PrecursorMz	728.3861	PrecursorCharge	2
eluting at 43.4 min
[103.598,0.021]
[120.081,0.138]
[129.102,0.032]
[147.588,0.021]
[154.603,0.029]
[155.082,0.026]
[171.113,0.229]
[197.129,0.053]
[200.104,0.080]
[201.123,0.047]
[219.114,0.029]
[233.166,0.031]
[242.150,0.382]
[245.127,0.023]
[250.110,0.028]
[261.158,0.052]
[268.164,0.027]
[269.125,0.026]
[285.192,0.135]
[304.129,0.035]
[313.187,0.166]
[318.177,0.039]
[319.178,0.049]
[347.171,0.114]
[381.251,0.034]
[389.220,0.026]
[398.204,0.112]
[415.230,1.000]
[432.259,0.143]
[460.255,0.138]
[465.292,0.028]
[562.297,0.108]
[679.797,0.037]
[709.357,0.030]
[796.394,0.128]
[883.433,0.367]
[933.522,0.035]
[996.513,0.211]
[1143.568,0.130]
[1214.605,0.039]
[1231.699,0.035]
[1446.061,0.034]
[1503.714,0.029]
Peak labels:
261.16: y2
318.18: y3
415.23: y4
562.30: y5
796.39: y7
883.43: y8
996.51: y9
171.11: b2
242.15: b3
313.19: b4
460.26: b5
129.10: y1-H2O
398.20: y4-NH3
285.19: a4
432.26: a5
155.08: int PG
200.10: int GAA
201.12: int LS
219.11: int AF
245.13: int FP
269.13: int PGN
347.17: int GAAF
120.08: immonium F
Best hit: LGAAFLSSFFPGNK
ID confidence: 99%
Molecular formula: C70H102N16O18
Monoisotopic mass: 1454.7558 Da
Bonds covered: 10 of 13
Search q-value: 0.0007
Source protein: Aspartate aminotransferase (GOT2, A0ABQ8SBS7)
Protein positions: 110-123
Measured neutral mass: 1454.758 Da
Order not shown by the fragments: L1-G2, S8-F9, N13-K14

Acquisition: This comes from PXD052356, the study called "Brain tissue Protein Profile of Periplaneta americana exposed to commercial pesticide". The sample was taken from Periplaneta americana. Conditions of this sample: material: brain tissue; treatment: commercial pesticide (Laxman Rekha). The proteins had been digested by trypsin. The measurements used Q Exactive as the mass spectrometer and HCD for fragmentation.